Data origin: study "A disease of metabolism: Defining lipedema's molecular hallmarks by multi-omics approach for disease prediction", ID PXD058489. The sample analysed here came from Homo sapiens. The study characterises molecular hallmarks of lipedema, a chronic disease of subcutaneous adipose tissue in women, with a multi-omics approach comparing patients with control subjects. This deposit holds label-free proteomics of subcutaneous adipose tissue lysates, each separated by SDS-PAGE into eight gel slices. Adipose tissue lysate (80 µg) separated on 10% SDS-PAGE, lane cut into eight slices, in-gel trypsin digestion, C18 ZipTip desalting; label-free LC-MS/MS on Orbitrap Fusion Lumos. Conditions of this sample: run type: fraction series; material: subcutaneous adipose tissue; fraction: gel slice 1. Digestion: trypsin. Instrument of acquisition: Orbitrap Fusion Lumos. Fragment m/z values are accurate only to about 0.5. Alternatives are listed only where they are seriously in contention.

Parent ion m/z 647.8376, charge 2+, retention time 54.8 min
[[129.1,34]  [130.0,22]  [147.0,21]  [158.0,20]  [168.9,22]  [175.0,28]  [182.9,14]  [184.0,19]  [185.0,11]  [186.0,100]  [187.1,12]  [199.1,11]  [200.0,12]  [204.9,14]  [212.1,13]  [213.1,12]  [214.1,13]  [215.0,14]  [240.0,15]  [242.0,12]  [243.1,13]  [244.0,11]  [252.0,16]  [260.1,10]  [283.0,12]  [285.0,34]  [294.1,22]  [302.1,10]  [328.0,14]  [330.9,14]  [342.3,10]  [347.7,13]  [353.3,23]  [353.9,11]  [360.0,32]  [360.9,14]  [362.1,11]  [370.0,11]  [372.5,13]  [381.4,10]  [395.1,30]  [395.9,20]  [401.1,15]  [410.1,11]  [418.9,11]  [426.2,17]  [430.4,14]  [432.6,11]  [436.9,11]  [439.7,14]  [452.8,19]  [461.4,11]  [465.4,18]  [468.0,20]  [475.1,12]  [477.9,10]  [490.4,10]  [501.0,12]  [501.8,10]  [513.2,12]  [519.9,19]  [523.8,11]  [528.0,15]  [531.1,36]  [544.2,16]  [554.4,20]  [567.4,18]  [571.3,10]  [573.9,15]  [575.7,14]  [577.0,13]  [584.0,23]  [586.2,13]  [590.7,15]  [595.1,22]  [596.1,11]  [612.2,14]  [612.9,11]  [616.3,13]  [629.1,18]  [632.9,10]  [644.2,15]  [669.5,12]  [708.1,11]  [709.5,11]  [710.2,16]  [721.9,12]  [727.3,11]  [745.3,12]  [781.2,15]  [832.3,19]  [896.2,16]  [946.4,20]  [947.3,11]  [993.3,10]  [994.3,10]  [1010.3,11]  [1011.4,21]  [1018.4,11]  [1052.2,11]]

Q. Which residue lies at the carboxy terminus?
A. That is lysine (K).

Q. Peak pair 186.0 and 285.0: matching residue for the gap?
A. Gap 99.0: valine (V), residue mass 99.1.

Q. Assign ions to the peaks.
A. y1+ (147.0), y2+ (294.1), y3+ (395.1), b2+ (186.0), b3+ (285.0), y1-H2O+ (129.1), b2-NH3+ (168.9), a2+ (158.0)

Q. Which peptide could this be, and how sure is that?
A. ANVNSTITVTM[+15.9949]K
Confidence: very strong, 99%
Alternatives: nothing close